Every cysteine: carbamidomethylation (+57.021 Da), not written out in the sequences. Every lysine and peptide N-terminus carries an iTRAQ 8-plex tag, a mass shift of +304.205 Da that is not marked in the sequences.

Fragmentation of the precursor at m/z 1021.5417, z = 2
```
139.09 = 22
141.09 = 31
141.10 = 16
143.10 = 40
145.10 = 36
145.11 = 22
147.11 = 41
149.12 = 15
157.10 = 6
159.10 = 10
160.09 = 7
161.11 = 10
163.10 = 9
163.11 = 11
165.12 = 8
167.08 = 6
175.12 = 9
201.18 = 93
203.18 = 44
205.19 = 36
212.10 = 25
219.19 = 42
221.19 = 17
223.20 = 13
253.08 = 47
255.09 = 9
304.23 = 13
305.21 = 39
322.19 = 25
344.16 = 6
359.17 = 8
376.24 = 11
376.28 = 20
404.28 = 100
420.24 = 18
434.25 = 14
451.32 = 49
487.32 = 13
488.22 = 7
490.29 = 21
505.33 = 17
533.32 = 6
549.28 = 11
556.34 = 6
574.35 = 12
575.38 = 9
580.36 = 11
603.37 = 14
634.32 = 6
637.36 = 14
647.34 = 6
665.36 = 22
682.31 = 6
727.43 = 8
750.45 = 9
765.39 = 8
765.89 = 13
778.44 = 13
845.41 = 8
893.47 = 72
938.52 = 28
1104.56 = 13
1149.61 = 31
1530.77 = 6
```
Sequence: VTCIDPNPNFEK 99%
Chemical formula: C76[13C]14H144N22[15N]2O27S; Error: -3.7 ppm; Bond coverage: 9 of 11; From protein: Thiol S-methyltransferase TMT1A (TMT1A, Q9H8H3); Position in protein: 94-105; Taxon: Homo sapiens; Precursor neutral mass: 2041.069 Da
Interpreted peaks:
451.32 y1
580.36 y2
727.43 y3
938.52 y5
1149.61 y7
404.28 b1
505.33 b2
665.36 b3
778.44 b4
893.47 b5
1104.56 b7
487.32 b2-H2O
647.34 b3-H2O
376.28 a1
637.36 a3
750.45 a4
359.17 internal PNF
488.22 internal PNFE

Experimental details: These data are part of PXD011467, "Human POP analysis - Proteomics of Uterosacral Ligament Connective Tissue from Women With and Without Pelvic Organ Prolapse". Taxon: Homo sapiens. Sample conditions: material: uterosacral ligament connective tissue. Peptides were generated by digestion with trypsin. MS/MS acquired on Q Exactive.